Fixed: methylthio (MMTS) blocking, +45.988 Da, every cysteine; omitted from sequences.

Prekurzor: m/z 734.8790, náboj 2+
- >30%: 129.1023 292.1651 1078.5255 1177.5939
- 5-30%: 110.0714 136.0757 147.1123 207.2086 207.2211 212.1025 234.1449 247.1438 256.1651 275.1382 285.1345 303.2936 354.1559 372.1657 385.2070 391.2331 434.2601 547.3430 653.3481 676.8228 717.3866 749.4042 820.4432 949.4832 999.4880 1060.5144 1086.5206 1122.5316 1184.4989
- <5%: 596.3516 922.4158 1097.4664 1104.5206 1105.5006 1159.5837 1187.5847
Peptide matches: {"YKVEEASDLSISK": 0.99}
Formula: C64H105N15O24
Theoretical neutral mass: 1467.7457 Da
Error: -1.5 ppm
Share of listed intensity explained: 73%
Bond coverage: 11 of 12
Organism: Mus musculus
Neutral mass: 1467.743 Da
Residues whose order the peaks leave open: S7-D8
Peak labels: 147.1123: y1 | 234.1449: y2 | 434.2601: y4 | 547.3430: y5 | 749.4042: y7 | 820.4432: y8 | 949.4832: y9 | 1078.5255: y10 | 1177.5939: y11 | 653.3481: y12^2+ | 292.1651: b2 | 391.2331: b3 | 922.4158: b8 | 1122.5316: b10 | 129.1023: y1-H2O | 1060.5144: y10-H2O | 1159.5837: y11-H2O | 275.1382: b2-NH3 | 1104.5206: b10-H2O | 1105.5006: b10-NH3 | 136.0757: immonium Y

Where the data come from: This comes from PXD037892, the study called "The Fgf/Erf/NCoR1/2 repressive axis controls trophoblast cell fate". Species of origin: Mus musculus. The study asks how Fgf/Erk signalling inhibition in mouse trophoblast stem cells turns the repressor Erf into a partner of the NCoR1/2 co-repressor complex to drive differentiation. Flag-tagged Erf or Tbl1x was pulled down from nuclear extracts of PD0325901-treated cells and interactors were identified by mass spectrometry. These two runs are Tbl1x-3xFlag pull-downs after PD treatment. The sample: strain: TSGFP trophoblast stem cell line; material: trophoblast stem cells; genotype: Tbl1x-3xFlag overexpression; treatment: PD0325901; dose: 3 µM; extract: anti-FLAG co-immunoprecipitation of nuclear extract, on-bead digest; method: Q Exactive HF. Cleaved with trypsin. Fragmentation method: HCD.